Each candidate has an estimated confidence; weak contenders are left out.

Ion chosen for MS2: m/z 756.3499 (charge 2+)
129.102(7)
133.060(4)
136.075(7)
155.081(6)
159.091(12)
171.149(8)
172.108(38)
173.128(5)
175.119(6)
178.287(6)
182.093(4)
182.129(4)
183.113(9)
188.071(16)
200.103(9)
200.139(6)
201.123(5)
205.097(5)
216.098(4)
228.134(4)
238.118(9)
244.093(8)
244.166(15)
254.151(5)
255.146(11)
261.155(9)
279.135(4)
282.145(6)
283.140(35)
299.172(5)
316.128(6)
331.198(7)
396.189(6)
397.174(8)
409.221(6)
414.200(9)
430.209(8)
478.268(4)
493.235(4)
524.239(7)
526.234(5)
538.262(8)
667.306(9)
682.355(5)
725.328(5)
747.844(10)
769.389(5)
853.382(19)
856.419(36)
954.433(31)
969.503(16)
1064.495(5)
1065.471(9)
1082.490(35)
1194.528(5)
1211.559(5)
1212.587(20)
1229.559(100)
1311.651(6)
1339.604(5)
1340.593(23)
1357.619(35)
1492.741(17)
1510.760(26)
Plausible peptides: {"[+57.0215]-PQFQTWEEFSR": "about even, 50%", "something unlisted": "about even, 50%"}
Matched peaks:
  175.119 y1 +R
  409.221 y3 +FS
  538.262 y4 +E
  667.306 y5 +E
  853.382 y6 +W
  954.433 y7 +T
  1082.490 y8 +Q
  1229.559 y9 +F
  1357.619 y10 +Q
  155.081 b1 +[+57.0215]-P
  283.140 b2 +Q
  430.209 b3 +F
  1065.471 y8-17
  1211.559 y9-18
  1339.604 y10-18
  1340.593 y10-17
  255.146 a2
  747.844 prec-17^2
  316.128 internal-WE
  159.091 Imm-W

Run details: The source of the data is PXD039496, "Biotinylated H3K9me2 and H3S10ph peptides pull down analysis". The sample comes from Mus musculus. Recorded for this sample: strain: EGFP-SSC cell line; material: spermatogonial stem cell lysate; treatment: H3S10ph peptide bait; time: 48 h differentiation co-culture; extract: biotin-streptavidin peptide pull-down, on-bead digest. Digestion was done with trypsin. MS used: Orbitrap Fusion Lumos. Processing: isotope clusters collapsed and converted to charge 1; other peaks left as measured.